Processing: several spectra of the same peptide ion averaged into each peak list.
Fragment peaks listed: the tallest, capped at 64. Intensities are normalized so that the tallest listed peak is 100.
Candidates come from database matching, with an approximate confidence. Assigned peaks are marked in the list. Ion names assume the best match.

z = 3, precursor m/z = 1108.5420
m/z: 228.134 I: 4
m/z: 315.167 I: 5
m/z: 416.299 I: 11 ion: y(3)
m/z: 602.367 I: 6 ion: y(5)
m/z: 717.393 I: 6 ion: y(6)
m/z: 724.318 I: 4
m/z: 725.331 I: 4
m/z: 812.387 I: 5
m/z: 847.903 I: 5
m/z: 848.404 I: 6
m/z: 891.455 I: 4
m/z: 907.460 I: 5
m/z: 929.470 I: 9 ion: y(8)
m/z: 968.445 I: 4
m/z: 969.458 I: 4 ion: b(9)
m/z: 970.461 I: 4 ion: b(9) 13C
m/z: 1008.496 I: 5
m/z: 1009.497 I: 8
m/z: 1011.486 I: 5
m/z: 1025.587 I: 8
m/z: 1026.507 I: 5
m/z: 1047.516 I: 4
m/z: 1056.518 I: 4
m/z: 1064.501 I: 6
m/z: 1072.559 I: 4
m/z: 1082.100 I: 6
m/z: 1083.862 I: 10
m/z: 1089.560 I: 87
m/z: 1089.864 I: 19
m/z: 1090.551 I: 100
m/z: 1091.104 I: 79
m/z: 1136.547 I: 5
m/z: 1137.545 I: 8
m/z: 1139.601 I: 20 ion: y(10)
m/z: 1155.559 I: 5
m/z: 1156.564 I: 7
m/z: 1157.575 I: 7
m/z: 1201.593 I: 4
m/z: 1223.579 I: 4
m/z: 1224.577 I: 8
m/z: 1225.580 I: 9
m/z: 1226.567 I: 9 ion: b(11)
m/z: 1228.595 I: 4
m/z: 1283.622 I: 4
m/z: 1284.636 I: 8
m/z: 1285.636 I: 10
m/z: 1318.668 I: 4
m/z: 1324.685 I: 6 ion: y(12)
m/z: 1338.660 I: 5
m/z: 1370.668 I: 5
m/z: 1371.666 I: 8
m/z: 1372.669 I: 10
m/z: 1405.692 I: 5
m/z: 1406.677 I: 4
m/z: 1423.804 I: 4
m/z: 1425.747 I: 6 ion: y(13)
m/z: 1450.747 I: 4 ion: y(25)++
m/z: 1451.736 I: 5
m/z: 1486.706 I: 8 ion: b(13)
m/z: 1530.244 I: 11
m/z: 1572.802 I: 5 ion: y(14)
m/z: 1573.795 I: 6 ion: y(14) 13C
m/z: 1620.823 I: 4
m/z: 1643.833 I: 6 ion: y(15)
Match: HATNSELLCE[Carbamidomethyl]AFLH[Carbamidomethyl]AFTGQPLPDDADLRK
Confidence in the match: 50%
Also possible: H[Carbamidomethyl]ATNSELLCEAFLH[Carbamidomethyl]AFTGQPLPDDADLRK (prob. 15%); HATNSE[Carbamidomethyl]LLCEAFLH[Carbamidomethyl]AFTGQPLPDDADLRK (prob. 15%); [Carbamidomethyl]-HATNSELLCEAFLH[Carbamidomethyl]AFTGQPLPDDADLRK (prob. 5%)
Protein match: Met repressor (metJ, P0A8U6); Location: 51-79; Taxon: Escherichia coli

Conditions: Species: Escherichia coli. Fragmented by HCD.